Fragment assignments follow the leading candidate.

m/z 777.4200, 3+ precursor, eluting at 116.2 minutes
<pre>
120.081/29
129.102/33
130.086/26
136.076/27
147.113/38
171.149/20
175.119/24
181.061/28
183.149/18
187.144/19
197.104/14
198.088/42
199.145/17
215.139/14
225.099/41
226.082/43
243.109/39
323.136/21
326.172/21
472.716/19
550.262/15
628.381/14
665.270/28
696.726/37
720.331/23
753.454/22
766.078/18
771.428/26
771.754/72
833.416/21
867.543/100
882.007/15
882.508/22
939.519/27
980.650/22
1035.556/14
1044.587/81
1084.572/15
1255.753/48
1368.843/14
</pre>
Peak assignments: [(147.11, "y1 +K"), (867.54, "y8"), (1255.75, "y11 +FQL"), (628.38, "y11^2"), (1368.84, "y12 +I"), (753.45, "y13^2 +H"), (882.01, "y15^2 +EQ"), (939.52, "y16^2 +D"), (1044.59, "y18^2 +PL"), (696.73, "y18^3"), (243.11, "b2 +QN"), (129.10, "y1-H2O"), (130.09, "y1-NH3"), (225.10, "b2-H2O"), (226.08, "b2-NH3"), (323.14, "b3-NH3"), (550.26, "b5-H2O"), (472.72, "b8-H2O^2"), (771.43, "p-H2O^3"), (771.75, "p-NH3^3"), (326.17, "internal PLD"), (720.33, "internal PLDEQH"), (120.08, "imm. F"), (882.51, "y15^2 iso1")]
Candidate sequences:
- QNPLDEQHIFQLPVRPTAVK (fairly confident)
Molecular formula: C105H168N30O30
Calculated monoisotopic mass: 2329.2543 Da
Cleavages seen: 8 of 19
Protein match: Protein zwilch homolog (ZWILCH, Q9H900)
Residues the ladder does not order: Q1-N2, P3-L4, E6-Q7, F10-L12, P13-V19

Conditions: Taxon: Homo sapiens. Recorded for this sample: run type: fraction series; strain: HEK293; material: cells; dose: 250 µg peptide; fraction: 06. Proteolysis: trypsin. How were the ions fragmented? By HCD.